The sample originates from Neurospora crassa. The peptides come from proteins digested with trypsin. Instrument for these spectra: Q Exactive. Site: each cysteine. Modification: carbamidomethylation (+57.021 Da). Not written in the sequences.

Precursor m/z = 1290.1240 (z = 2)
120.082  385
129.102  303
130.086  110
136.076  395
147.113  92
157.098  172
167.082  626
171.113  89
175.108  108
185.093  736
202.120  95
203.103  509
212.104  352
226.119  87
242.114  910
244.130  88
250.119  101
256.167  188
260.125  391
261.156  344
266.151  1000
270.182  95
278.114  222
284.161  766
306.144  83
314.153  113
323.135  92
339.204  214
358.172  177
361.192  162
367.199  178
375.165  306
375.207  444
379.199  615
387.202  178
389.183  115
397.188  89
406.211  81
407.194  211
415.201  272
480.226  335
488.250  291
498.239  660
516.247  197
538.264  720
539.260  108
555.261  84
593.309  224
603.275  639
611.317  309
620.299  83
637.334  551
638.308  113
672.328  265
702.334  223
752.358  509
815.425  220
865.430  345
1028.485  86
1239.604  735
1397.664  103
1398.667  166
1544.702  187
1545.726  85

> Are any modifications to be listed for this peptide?
No.

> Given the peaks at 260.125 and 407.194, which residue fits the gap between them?
Gap 147.069: phenylalanine (F), residue mass 147.068.

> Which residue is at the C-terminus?
Lysine (K).

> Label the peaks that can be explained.
147.113 y1+ +K | 261.156 y2+ +N | 538.264 y4+ +YN | 637.334 y5+ +V | 752.358 y6+ +D | 1239.604 y10+ | 1397.664 y12+ +SA | 203.103 b2+ +TT | 260.125 b3+ +G | 407.194 b4+ +F | 129.102 y1-H2O+ | 130.086 y1-NH3+ | 244.130 y2-NH3+ | 358.172 y3-NH3+ | 620.299 y5-NH3+ | 185.093 b2-H2O+ | 242.114 b3-H2O+ | 389.183 b4-H2O+ | 672.328 b7-H2O+ | 175.108 a2+ | 379.199 a4+ | 212.104 int PN | 250.119 int NY-CO | 266.151 int PSV-H2O | 278.114 int NY | 284.161 int PSV | 306.144 int TGF | 375.165 int PNY | 415.201 int PSVM | 488.250 int PNYL | 516.247 int PSVMT | 603.275 int PNYLD | 120.082 Imm-F | 136.076 Imm-Y | 1398.667 y12+ isotope

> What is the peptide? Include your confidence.
  TTGFPSVMTIFSAPNYLDVYNNK, probability 0.99

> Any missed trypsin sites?
Missed cleavages: none.